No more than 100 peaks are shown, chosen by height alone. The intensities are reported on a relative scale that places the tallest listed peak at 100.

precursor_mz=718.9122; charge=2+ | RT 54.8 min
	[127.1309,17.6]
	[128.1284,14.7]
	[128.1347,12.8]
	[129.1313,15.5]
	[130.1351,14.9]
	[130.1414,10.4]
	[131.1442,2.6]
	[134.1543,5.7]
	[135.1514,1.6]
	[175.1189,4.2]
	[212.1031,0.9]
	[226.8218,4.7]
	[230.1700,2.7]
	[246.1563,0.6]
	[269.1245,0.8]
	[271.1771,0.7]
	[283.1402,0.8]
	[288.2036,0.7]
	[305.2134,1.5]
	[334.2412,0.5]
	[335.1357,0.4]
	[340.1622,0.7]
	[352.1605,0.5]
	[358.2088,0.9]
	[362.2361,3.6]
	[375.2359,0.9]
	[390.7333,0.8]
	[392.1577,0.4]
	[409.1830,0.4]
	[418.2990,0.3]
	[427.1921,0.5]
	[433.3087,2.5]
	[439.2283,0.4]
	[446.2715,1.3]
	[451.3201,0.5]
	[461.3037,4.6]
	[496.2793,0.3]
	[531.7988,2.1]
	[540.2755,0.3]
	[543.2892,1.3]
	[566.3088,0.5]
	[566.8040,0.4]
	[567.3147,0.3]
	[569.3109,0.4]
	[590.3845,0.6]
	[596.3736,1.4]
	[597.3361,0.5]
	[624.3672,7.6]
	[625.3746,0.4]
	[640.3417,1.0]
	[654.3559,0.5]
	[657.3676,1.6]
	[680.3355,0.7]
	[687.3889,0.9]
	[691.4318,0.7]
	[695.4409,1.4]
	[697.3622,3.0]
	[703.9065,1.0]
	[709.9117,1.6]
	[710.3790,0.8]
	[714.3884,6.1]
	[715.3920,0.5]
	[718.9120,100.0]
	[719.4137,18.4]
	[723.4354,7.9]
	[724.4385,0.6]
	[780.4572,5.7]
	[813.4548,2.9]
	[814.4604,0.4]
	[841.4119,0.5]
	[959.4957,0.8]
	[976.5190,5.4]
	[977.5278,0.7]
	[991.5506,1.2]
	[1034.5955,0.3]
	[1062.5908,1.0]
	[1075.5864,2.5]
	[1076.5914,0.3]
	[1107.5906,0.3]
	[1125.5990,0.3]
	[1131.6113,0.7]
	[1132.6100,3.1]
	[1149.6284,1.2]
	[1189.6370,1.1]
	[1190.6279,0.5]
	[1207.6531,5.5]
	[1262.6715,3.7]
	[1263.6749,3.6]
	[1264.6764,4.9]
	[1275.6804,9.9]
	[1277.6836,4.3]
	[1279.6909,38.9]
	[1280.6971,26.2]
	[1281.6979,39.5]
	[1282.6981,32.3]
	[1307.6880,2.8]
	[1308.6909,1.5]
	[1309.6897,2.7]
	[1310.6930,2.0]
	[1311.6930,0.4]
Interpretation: (tmtpro)-GVYVGPNASLR
Probability: 0.99
Not ruled out: none found
Modifications: a TMTpro tag on the N-terminus | Elemental formula: C58[13C]7H106N16[15N]2O18 | Error: -0.7 ppm | Explained intensity: 59% | Bonds covered: 9 of 10 | Order not fixed by the main ion series: P6-N7
Labelled peaks: 127.1309 reporter, 128.1284 reporter, 128.1347 reporter, 129.1313 reporter, 130.1351 reporter, 130.1414 reporter, 131.1442 reporter, 134.1543 reporter, 135.1514 reporter, 175.1189 y1, 269.1245 int. GPN, 271.1771 y2-NH3, 283.1402 int. PNA, 288.2036 y2, 305.2134 cleaved tag, 334.2412 a1, 340.1622 int. GPNA, 358.2088 y3-NH3, 362.2361 b1, 375.2359 y3, 433.3087 a2, 446.2715 y4, 461.3037 b2, 543.2892 y5-NH3, 596.3736 a3, 624.3672 b3, 625.3746 b3 iso1, 640.3417 y6-NH3, 657.3676 y6, 695.4409 a4, 697.3622 y7-NH3, 709.9117 precursor-H2O^2, 714.3884 y7, 715.3920 y7 iso1, 718.9120 precursor^2, 719.4137 precursor^2 iso1, 723.4354 b4, 724.4385 b4 iso1, 780.4572 b5, 813.4548 y8, 814.4604 y8 iso1, 959.4957 y9-NH3, 976.5190 y9, 977.5278 y9 iso1, 991.5506 b7, 1034.5955 a8, 1062.5908 b8, 1075.5864 y10, 1076.5914 y10 iso1, 1131.6113 b9-H2O, 1149.6284 b9

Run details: The digestion used trypsin. Acquisition instrument: Orbitrap Fusion Lumos.